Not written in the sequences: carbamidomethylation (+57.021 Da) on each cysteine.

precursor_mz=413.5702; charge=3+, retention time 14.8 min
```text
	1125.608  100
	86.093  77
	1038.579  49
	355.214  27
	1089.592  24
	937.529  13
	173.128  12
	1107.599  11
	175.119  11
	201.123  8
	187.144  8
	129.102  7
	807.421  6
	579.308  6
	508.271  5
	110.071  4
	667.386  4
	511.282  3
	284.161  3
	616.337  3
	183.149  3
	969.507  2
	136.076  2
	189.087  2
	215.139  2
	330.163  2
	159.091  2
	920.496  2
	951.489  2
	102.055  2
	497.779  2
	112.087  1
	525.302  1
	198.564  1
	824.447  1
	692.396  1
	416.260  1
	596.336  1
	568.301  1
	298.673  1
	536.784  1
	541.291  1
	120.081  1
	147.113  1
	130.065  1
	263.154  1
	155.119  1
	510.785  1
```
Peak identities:
175.119	y1
525.302	y4
263.154	y4++
596.336	y5
298.673	y5++
355.214	y6++
824.447	y7
937.529	y8
1038.579	y9
1125.608	y10
201.123	b2
508.271	y4-NH3
579.308	y5-NH3
692.396	y6-NH3
807.421	y7-NH3
510.785	y9-H2O++
511.282	y9-NH3++
1107.599	y10-H2O
284.161	b3-H2O
173.128	a2
187.144	internal-TI-CO
189.087	internal-ST
215.139	internal-TI
330.163	internal-TID
110.071	imm H
112.087	imm R-NH3
Possible peptides:
* ISTIDLAGHRR (secure)
Mass error: -0.3 ppm; Share of listed intensity explained: 67%; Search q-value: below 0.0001; From protein: FAD-binding domain-containing protein (SMACR_05863, A0A8S8ZKA6); Residues: 498-508; Taxon: Sordaria macrospora; Precursor neutral mass: 1237.689 Da

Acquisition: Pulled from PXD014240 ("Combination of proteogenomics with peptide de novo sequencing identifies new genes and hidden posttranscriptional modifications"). The sample was obtained from Sordaria macrospora. The sample: strain: R19027 (wild type); genotype: wild type; genome: PRJNA391581; material: mycelium; time: 7 days; medium: BMM liquid medium; method: trypsin digestion, pH 8. For digestion, trypsin was used.